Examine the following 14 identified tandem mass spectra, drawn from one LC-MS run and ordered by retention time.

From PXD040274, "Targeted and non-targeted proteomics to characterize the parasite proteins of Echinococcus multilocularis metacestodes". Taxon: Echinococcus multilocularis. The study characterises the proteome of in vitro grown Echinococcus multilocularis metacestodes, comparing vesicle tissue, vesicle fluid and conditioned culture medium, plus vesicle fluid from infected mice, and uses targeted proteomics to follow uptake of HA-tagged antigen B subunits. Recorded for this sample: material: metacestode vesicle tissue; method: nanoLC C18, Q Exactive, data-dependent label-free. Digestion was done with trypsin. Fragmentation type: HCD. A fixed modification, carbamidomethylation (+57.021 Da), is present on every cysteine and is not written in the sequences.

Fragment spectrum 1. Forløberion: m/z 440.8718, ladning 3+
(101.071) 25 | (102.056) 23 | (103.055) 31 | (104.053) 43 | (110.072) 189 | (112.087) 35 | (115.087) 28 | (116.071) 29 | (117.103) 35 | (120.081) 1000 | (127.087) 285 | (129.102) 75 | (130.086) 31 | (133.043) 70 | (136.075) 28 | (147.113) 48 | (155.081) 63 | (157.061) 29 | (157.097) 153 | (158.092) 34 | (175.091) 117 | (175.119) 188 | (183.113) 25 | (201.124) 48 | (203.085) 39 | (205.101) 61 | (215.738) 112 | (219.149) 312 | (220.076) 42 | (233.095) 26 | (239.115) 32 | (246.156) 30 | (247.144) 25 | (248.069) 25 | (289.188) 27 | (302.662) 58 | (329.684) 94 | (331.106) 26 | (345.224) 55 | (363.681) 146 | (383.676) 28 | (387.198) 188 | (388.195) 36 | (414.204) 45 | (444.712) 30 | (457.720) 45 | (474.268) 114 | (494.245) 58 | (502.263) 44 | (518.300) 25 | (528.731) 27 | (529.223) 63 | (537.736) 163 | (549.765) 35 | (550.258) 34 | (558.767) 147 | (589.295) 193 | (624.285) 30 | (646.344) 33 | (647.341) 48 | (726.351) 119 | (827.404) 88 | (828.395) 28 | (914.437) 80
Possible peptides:
#1 FVCSTHDEVAR	secure, 99%
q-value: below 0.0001
Matched peaks: immonium E = 102.06 | immonium H = 110.07 | immonium R-NH3 = 112.09 | immonium F = 120.08 | immonium C(cam) = 133.04 | y1-NH3 = 158.09 | y1 = 175.12 | a2 = 219.15 | internal CS-CO = 220.08 | internal TH = 239.12 | y2 = 246.16 | b2 = 247.14 | internal CS = 248.07 | y3 = 345.22 | y6 2+ = 363.68 | y7 2+ = 414.20 | y8 2+ = 457.72 | y4 = 474.27 | y9-H2O 2+ = 528.73 | b9-H2O 2+ = 529.22 | y9 2+ = 537.74 | y5 = 589.30 | y6 = 726.35 | y7 = 827.40 | y8 = 914.44

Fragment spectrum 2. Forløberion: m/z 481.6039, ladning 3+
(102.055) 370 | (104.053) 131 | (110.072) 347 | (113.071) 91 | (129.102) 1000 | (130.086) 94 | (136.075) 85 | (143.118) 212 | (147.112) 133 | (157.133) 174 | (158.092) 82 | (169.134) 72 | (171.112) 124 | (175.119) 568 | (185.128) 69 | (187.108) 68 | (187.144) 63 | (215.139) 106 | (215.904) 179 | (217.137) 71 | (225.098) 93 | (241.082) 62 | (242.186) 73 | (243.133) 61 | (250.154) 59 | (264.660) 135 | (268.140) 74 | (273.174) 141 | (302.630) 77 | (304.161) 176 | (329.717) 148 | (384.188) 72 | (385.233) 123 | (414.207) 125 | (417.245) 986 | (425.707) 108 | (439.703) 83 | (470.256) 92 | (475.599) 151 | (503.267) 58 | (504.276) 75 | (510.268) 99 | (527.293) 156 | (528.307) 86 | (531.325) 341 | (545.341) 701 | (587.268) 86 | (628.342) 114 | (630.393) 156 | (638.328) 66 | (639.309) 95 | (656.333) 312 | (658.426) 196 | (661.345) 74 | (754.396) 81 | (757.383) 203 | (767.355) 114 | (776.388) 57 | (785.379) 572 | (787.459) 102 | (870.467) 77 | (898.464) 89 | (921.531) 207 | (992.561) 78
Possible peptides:
#1 QRELEELKLER	secure, 99%
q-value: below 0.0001
Matched peaks: immonium E = 102.06 | y1-NH3 = 158.09 | y1 = 175.12 | internal EL-CO = 215.14 | internal LK = 242.19 | internal EL = 243.13 | y4-NH3 2+ = 264.66 | b2-NH3 = 268.14 | y4 2+ = 273.17 | y2 = 304.16 | y5 2+ = 329.72 | b6-H2O 2+ = 384.19 | y6-H2O 2+ = 385.23 | b3 = 414.21 | y3 = 417.25 | precursor-H2O 3+ = 475.60 | b4-NH3 = 510.27 | b4 = 527.29 | y4 = 545.34 | a5 = 628.34 | b5-H2O = 638.33 | b5-NH3 = 639.31 | b5 = 656.33 | y5 = 658.43 | a6 = 757.38 | b6 = 785.38 | a7 = 870.47 | b7 = 898.46
Probably co-isolated: IGIMPGHSHAPGHVGIVSR [z=4] - b2 = 171.11 | y5 = 531.33 | y6 = 630.39 | y9 = 921.53 | y10 = 992.56

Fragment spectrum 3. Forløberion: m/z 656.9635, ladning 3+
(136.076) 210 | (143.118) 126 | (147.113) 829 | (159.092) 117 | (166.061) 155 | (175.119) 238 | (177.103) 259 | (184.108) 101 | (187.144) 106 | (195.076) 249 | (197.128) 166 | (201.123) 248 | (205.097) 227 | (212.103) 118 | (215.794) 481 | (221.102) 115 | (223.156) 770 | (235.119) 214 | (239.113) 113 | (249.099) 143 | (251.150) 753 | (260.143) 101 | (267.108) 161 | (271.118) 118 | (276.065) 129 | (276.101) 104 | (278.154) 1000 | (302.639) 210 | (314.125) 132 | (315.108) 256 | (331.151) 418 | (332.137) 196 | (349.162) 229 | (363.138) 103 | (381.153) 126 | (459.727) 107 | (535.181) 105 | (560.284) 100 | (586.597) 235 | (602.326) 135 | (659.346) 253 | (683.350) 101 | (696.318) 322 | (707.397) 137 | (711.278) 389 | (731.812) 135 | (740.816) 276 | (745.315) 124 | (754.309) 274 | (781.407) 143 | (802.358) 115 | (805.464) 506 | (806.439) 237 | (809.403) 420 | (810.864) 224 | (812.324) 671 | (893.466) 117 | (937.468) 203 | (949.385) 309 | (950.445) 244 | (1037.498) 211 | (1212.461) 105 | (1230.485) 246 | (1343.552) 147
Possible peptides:
#1 NPHLGIDCLHTGTCDMK	secure, 99%
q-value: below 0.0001
Matched peaks: y1 = 147.11 | a2 = 184.11 | b2-NH3 = 195.08 | b2 = 212.10 | y2-H2O = 260.14 | y2 = 278.15 | b3-H2O = 331.15 | b3-NH3 = 332.14 | b3 = 349.16 | y15 3+ = 586.60 | y6 = 711.28 | y13-H2O 2+ = 745.32 | y13 2+ = 754.31 | y14-NH3 2+ = 802.36 | y14 2+ = 810.86 | y7 = 812.32 | y8 = 949.39

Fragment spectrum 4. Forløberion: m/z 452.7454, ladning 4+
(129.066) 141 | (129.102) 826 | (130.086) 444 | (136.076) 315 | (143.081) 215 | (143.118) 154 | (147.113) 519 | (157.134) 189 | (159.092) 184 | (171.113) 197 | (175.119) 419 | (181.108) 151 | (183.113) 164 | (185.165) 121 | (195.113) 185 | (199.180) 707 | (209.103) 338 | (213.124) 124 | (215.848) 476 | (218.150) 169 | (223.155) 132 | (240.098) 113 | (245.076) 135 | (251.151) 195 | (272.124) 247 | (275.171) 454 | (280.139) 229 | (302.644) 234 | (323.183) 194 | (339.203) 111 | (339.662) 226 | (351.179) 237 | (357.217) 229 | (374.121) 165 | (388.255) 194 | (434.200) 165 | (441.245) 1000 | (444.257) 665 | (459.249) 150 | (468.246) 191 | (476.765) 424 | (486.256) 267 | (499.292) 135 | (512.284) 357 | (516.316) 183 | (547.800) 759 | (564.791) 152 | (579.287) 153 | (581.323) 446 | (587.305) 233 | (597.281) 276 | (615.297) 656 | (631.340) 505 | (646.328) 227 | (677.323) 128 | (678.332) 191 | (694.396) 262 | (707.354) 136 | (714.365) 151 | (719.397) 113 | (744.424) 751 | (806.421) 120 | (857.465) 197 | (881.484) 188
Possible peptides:
#1 KLDEEVAAAHLDQLGAK	secure, 99%
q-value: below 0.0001
Matched peaks: internal GA = 129.07 | y1-H2O = 129.10 | y1-NH3 = 130.09 | internal AA = 143.08 | internal VA-CO = 143.12 | y1 = 147.11 | internal VA = 171.11 | internal AH-CO = 181.11 | internal AH = 209.10 | y2 = 218.15 | internal HL-CO = 223.16 | internal DE = 245.08 | internal HL = 251.15 | y3 = 275.17 | internal AAH = 280.14 | b3-H2O = 339.20 | internal AAAH = 351.18 | b3 = 357.22 | internal DEE = 374.12 | y4 = 388.26 | y8 2+ = 441.25 | b4-H2O = 468.25 | y9 2+ = 476.77 | b4 = 486.26 | y5-NH3 = 499.29 | y10 2+ = 512.28 | y5 = 516.32 | y11 2+ = 547.80 | a5 = 587.31 | b5 = 615.30 | y6 = 631.34 | b6 = 714.37 | y7 = 744.42 | y8 = 881.48

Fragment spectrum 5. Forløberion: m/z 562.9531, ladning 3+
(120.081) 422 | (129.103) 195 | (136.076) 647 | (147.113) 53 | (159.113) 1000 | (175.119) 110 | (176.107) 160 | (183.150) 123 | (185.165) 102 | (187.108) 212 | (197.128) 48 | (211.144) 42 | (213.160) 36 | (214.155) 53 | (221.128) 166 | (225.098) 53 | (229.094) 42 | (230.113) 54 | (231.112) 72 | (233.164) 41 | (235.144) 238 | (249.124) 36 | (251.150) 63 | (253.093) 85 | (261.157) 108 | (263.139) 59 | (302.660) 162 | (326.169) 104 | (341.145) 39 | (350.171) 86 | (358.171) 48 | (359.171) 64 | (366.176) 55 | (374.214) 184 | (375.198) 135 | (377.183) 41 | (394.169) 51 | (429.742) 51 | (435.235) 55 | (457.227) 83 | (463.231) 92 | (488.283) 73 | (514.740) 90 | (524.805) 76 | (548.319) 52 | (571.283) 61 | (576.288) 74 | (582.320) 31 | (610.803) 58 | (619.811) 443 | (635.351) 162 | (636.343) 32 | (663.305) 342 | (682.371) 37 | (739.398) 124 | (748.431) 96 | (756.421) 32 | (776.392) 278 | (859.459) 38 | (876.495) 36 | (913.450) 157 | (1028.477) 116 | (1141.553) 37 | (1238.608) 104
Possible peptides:
#1 SVYVPLDHLSSDQAR	secure, 99%
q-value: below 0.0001
Matched peaks: immonium Y = 136.08 | a2 = 159.11 | y1 = 175.12 | internal PL-CO = 183.15 | b2 = 187.11 | internal VP = 197.13 | internal PL = 211.14 | internal DH-CO = 225.10 | internal VY-CO = 235.14 | internal HL = 251.15 | internal DH = 253.09 | internal VY = 263.14 | internal PLD = 326.17 | b3 = 350.17 | internal LDH = 366.18 | y3 = 374.21 | y8 2+ = 457.23 | internal PLDH = 463.23 | y9 2+ = 514.74 | y10 2+ = 571.28 | y11-H2O 2+ = 610.80 | y11 2+ = 619.81 | y6 = 663.31 | y7 = 776.39 | y8 = 913.45 | y9 = 1028.48 | y10 = 1141.55 | y11 = 1238.61
Probably co-isolated: FTQIFINNK [z=2] - y1 = 147.11 | b2 = 249.12 | y2 = 261.16 | y3 = 375.20 | b3 = 377.18 | y4 = 488.28 | y5 = 635.35 | y6 = 748.43 | y7 = 876.50

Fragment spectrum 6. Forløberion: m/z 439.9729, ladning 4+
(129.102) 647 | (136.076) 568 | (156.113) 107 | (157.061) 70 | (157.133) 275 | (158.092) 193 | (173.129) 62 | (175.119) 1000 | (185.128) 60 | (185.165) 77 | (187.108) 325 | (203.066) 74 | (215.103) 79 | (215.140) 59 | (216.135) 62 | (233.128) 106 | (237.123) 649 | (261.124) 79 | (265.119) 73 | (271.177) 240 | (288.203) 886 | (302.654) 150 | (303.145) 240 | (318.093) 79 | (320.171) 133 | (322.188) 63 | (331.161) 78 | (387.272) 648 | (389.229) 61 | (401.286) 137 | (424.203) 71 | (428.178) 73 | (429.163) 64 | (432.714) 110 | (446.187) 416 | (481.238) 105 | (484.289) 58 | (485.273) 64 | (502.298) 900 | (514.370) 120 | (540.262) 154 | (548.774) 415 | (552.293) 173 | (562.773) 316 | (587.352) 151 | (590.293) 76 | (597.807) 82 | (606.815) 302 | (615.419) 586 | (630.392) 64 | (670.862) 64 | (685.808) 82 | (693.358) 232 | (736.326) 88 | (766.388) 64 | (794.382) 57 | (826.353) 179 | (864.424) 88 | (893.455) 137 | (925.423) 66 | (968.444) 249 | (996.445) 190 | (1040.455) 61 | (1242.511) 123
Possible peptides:
#1 KSDDVYRPYMDVLR	secure, 99%
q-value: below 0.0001
Matched peaks: immonium Y = 136.08 | y1-NH3 = 158.09 | y1 = 175.12 | internal DV-CO = 187.11 | internal SD = 203.07 | internal DV = 215.10 | b2 = 216.14 | internal PY-CO = 233.13 | internal PY = 261.12 | y2-NH3 = 271.18 | y2 = 288.20 | internal SDD = 318.09 | internal YR = 320.17 | b3 = 331.16 | y3 = 387.27 | b7-NH3 2+ = 424.20 | b4-H2O = 428.18 | b4-NH3 = 429.16 | b7 2+ = 432.71 | b4 = 446.19 | b8 2+ = 481.24 | y4-H2O = 484.29 | y4-NH3 = 485.27 | y4 = 502.30 | b9 2+ = 562.77 | y9-H2O 2+ = 597.81 | y9 2+ = 606.82 | b11 2+ = 685.81 | b7 = 864.42 | y7 = 893.46

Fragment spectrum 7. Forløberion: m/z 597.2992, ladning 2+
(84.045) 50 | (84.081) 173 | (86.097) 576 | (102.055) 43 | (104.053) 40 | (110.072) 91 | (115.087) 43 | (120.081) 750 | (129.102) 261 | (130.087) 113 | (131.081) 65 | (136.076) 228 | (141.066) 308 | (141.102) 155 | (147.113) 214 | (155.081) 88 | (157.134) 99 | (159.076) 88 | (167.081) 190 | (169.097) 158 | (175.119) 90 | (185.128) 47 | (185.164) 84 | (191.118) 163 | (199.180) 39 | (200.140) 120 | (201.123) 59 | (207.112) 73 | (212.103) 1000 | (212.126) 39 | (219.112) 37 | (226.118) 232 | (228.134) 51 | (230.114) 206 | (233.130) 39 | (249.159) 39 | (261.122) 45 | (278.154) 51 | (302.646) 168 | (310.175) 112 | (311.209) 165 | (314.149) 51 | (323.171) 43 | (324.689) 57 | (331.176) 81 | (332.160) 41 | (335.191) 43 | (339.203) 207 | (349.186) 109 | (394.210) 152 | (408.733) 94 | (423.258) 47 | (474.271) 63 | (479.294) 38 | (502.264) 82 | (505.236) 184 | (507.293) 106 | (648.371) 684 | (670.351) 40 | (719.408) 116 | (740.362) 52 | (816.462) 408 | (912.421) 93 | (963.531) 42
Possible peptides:
#1 LAPGDYGELMK	secure, 99%
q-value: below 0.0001
Matched peaks: immonium E-H2O = 84.05 | immonium K-NH3 = 84.08 | immonium L/I = 86.10 | immonium E = 102.06 | immonium M = 104.05 | y1-H2O = 129.10 | y1-NH3 = 130.09 | immonium Y = 136.08 | y1 = 147.11 | a2 = 157.13 | b2 = 185.13 | internal APG = 226.12 | y2 = 278.15 | a4 = 311.21 | b4 = 339.20 | y4-H2O = 502.26 | y9 2+ = 505.24 | y6 = 740.36 | y8 = 912.42

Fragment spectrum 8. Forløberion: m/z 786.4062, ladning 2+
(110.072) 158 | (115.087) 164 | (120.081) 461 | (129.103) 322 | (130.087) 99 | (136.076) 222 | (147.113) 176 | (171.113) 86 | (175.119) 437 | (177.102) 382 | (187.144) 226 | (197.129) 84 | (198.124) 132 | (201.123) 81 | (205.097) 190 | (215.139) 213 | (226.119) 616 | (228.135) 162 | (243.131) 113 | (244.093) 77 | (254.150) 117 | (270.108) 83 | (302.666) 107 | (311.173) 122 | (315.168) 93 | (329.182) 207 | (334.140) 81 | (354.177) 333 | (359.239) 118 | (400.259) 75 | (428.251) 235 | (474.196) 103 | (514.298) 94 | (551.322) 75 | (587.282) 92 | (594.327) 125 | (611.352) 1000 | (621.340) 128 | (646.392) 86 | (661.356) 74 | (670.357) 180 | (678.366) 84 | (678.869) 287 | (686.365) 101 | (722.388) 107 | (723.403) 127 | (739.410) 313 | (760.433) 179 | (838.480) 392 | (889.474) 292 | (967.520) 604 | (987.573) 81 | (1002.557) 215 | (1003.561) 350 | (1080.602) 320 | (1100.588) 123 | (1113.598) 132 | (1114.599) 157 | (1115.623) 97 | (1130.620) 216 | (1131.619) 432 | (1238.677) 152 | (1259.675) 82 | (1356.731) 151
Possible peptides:
#1 GFEGTIEVQPPLER	secure, 99%
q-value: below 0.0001
Matched peaks: immonium F = 120.08 | y1 = 175.12 | a2 = 177.10 | b2 = 205.10 | b3 = 334.14 | b5-H2O = 474.20 | y4 = 514.30 | b6-H2O = 587.28 | y5-NH3 = 594.33 | y5 = 611.35 | y6-NH3 = 722.39 | y6 = 739.41 | y7 = 838.48 | y8 = 967.52 | y9 = 1080.60 | y11 = 1238.68

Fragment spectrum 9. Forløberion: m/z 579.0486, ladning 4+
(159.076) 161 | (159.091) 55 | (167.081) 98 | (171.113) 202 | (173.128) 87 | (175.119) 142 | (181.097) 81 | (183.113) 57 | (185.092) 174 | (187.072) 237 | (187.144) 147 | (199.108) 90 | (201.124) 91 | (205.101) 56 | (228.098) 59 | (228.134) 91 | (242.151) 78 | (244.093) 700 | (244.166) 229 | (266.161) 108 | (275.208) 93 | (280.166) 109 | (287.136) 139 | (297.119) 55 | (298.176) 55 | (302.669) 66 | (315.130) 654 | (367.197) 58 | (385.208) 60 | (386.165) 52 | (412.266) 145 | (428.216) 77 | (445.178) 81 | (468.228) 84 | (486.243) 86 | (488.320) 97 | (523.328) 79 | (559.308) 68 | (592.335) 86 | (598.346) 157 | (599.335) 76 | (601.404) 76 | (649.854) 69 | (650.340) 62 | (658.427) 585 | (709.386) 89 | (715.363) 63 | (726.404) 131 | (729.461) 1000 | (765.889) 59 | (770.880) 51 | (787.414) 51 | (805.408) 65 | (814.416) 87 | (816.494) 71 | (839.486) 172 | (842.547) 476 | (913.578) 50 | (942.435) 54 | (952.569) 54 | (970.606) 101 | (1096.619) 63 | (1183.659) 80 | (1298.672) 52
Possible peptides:
#1 IGMPSLSPTMDSGSIIQWHKK	secure, 99%
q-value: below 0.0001
Matched peaks: immonium W = 159.09 | b2 = 171.11 | y2 = 275.21 | internal PSL-H2O = 280.17 | internal PSL = 298.18 | internal PSLS = 385.21 | y3 = 412.27 | internal PTMD = 445.18 | b5-H2O = 468.23 | b5 = 486.24 | y10 2+ = 592.34 | y4 = 598.35 | y11 2+ = 649.85 | y5-NH3 = 709.39 | y12 2+ = 715.36 | y5 = 726.40 | y13 2+ = 765.89 | y14-H2O 2+ = 805.41 | y14 2+ = 814.42 | y6 = 839.49 | y7 = 952.57 | y9 = 1096.62 | y10 = 1183.66 | y11 = 1298.67

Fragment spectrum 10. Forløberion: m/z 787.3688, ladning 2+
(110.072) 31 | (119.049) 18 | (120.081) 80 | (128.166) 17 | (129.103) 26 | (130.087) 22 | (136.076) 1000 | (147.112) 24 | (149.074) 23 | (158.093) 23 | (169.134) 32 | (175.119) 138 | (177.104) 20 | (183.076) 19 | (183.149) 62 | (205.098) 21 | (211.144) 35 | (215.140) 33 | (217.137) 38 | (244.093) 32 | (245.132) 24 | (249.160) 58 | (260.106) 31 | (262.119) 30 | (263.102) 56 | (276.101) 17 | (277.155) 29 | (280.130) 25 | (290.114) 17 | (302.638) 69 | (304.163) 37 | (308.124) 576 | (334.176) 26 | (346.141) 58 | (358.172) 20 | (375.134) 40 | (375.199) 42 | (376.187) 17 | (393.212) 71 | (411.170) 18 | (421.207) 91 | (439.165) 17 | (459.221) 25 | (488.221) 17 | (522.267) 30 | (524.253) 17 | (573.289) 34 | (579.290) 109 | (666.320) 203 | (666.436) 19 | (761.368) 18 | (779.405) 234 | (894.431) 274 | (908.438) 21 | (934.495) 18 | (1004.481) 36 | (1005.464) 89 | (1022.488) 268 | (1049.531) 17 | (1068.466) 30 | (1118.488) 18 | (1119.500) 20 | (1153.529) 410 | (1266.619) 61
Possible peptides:
#1 SGYIMQDLSGFAER	secure, 99%
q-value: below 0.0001
Matched peaks: immonium F = 120.08 | immonium Y = 136.08 | y1-NH3 = 158.09 | y1 = 175.12 | internal GF-CO = 177.10 | internal GF = 205.10 | internal IM-CO = 217.14 | internal QD = 244.09 | internal IM = 245.13 | internal YI-CO = 249.16 | internal MQ = 260.11 | internal YI = 277.16 | a3 = 280.13 | b3-H2O = 290.11 | y2 = 304.16 | b3 = 308.12 | internal GYI = 334.18 | y3-NH3 = 358.17 | internal MQD = 375.13 | y3 = 375.20 | a4 = 393.21 | b4 = 421.21 | internal IMQD = 488.22 | y4 = 522.27 | y5 = 579.29 | y6 = 666.32 | y7 = 779.41 | y8 = 894.43 | y9-H2O = 1004.48 | y9-NH3 = 1005.46 | y9 = 1022.49 | y10 = 1153.53 | y11 = 1266.62

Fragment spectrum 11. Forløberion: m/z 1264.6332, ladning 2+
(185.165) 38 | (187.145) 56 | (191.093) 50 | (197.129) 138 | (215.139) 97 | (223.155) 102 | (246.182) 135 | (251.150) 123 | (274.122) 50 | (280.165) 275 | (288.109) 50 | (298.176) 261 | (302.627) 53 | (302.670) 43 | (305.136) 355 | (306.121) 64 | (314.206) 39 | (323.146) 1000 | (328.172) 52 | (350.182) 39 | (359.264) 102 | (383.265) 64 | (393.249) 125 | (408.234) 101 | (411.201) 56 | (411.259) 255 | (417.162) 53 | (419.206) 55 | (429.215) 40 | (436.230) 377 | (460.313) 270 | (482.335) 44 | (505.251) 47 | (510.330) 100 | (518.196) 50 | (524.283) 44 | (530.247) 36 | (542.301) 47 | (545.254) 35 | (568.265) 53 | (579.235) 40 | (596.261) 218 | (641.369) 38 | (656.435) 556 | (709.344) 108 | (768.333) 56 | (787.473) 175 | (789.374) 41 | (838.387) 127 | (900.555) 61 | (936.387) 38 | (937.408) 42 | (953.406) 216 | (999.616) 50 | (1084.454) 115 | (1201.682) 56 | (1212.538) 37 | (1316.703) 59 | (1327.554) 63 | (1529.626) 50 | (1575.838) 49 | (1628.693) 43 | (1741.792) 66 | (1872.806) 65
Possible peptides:
#1 NAHICLEDMKDSDVIMPVTLVK	secure, 99%
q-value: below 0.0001
Matched peaks: internal TL-CO = 187.15 | internal PV = 197.13 | internal TL = 215.14 | internal HI-CO = 223.16 | y2 = 246.18 | internal HI = 251.15 | internal IC = 274.12 | internal PVT-H2O = 280.17 | internal PVT = 298.18 | b3-H2O = 305.14 | b3-NH3 = 306.12 | internal VTL = 314.21 | b3 = 323.15 | y3 = 359.26 | a4 = 408.23 | internal PVTL = 411.26 | internal DSDV = 417.16 | b4-NH3 = 419.21 | internal MPVT = 429.22 | b4 = 436.23 | y4 = 460.31 | internal PVTLV = 510.33 | a5 = 568.27 | b5-NH3 = 579.24 | b5 = 596.26 | y6 = 656.44 | b6 = 709.34 | y7 = 787.47 | b7 = 838.39 | y8 = 900.56 | b8-NH3 = 936.39 | b8 = 953.41 | y9 = 999.62 | b9 = 1084.45 | y11 = 1201.68 | b10 = 1212.54 | y12 = 1316.70 | b11 = 1327.55 | b13 = 1529.63 | y14 = 1575.84 | b14 = 1628.69 | b15 = 1741.79 | b16 = 1872.81

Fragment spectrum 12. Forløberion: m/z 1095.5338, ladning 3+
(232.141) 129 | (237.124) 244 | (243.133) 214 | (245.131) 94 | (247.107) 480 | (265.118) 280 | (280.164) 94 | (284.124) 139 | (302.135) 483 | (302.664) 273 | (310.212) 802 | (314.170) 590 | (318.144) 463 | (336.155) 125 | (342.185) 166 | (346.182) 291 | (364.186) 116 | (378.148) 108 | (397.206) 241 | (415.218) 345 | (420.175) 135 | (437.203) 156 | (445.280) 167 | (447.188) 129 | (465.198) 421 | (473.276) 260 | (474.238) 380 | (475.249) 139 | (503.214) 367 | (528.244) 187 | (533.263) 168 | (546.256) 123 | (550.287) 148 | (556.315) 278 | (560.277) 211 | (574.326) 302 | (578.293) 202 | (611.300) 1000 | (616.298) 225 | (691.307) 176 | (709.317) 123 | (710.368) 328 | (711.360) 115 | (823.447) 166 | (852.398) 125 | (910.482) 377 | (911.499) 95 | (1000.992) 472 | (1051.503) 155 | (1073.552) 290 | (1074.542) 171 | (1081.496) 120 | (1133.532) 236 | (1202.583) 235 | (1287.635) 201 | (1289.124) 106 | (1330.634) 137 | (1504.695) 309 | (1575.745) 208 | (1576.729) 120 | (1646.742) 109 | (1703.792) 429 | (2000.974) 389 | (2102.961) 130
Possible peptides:
#1 YTAELM(ox)PLVYTPTVGAACQEYSLVHQNGR	probable, 90%
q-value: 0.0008
Matched peaks: y2 = 232.14 | a2 = 237.12 | b2-H2O = 247.11 | b2 = 265.12 | internal TAE-H2O = 284.12 | internal TAE = 302.14 | internal PLV = 310.21 | internal AEL = 314.17 | b3-H2O = 318.14 | b3 = 336.16 | y3 = 346.18 | internal VYT = 364.19 | internal TAEL = 415.22 | a4 = 437.20 | b4-H2O = 447.19 | b4 = 465.20 | internal PLVY = 473.28 | y4 = 474.24 | a5 = 550.29 | b5-H2O = 560.28 | internal PLVYT = 574.33 | b5 = 578.29 | y5 = 611.30 | y6 = 710.37 | y7 = 823.45 | y8 = 910.48 | y9 = 1073.55 | y10 = 1202.58 | y11 = 1330.63

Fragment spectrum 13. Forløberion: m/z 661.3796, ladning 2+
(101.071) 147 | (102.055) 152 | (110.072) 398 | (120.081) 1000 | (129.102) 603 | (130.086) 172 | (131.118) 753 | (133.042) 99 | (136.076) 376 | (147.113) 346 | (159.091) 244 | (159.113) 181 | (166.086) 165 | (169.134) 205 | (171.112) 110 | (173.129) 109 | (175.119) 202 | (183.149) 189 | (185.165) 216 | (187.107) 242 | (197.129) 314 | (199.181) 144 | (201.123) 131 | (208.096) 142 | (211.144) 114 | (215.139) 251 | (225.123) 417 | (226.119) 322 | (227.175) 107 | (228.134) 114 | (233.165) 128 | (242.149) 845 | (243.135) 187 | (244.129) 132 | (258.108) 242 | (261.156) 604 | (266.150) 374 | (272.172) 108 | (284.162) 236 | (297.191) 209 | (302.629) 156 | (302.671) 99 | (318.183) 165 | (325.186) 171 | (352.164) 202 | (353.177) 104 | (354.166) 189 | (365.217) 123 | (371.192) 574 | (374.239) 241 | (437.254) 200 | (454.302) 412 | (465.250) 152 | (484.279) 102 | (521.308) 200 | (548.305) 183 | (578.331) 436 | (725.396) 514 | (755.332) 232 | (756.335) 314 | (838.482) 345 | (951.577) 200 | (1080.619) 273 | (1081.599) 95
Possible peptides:
#1 LQELLFGFINK	secure, 99%
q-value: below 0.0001
Matched peaks: immonium Q = 101.07 | immonium E = 102.06 | immonium F = 120.08 | y1-H2O = 129.10 | y1-NH3 = 130.09 | y1 = 147.11 | internal LL-CO = 199.18 | internal EL-CO = 215.14 | b2-NH3 = 225.12 | internal LL = 227.18 | internal IN = 228.13 | b2 = 242.15 | internal EL = 243.14 | y2-NH3 = 244.13 | internal QE = 258.11 | y2 = 261.16 | internal LFG = 318.18 | internal FGF = 352.16 | b3-H2O = 353.18 | b3-NH3 = 354.17 | b3 = 371.19 | y3 = 374.24 | internal LFGF = 465.25 | b4 = 484.28 | y4 = 521.31 | y5 = 578.33 | y6 = 725.40 | y7 = 838.48 | y8 = 951.58 | y9 = 1080.62

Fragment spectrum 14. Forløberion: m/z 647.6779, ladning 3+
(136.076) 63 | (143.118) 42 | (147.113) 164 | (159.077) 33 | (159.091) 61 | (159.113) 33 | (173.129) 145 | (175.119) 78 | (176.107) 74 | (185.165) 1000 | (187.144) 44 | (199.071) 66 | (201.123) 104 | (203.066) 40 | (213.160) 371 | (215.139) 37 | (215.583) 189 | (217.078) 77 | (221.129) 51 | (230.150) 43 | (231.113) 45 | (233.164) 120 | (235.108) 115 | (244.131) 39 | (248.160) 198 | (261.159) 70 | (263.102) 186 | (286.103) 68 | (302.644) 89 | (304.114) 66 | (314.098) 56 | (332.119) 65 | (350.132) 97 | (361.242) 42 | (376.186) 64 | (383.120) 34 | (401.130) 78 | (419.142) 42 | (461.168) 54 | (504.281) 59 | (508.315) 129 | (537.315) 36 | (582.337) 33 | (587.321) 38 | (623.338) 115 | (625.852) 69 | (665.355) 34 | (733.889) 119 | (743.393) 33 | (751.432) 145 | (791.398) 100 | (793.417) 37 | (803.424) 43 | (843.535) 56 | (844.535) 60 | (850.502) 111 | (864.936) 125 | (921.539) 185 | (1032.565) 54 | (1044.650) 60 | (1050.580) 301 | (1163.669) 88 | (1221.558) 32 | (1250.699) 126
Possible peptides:
#1 VLFDSESIEAVKDFLTK	secure, 99%
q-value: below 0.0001
Matched peaks: y1 = 147.11 | internal SI-CO = 173.13 | a2 = 185.17 | internal LT-CO = 187.14 | internal SI = 201.12 | internal DS = 203.07 | b2 = 213.16 | internal LT = 215.14 | y2-H2O = 230.15 | internal LF-CO = 233.16 | internal FD-CO = 235.11 | y2 = 248.16 | internal LF = 261.16 | internal FD = 263.10 | internal SES-H2O = 286.10 | internal SES = 304.11 | internal FDS = 350.13 | y3 = 361.24 | internal LFD = 376.19 | internal DSES = 419.14 | internal KDFL = 504.28 | y4 = 508.32 | y10 2+ = 582.34 | y5 = 623.34 | y11 2+ = 625.85 | y13 2+ = 733.89 | y6 = 751.43 | y14 2+ = 791.40 | y7 = 850.50 | y15 2+ = 864.94 | y8 = 921.54 | y9-H2O = 1032.57 | y9 = 1050.58 | y10 = 1163.67 | y11 = 1250.70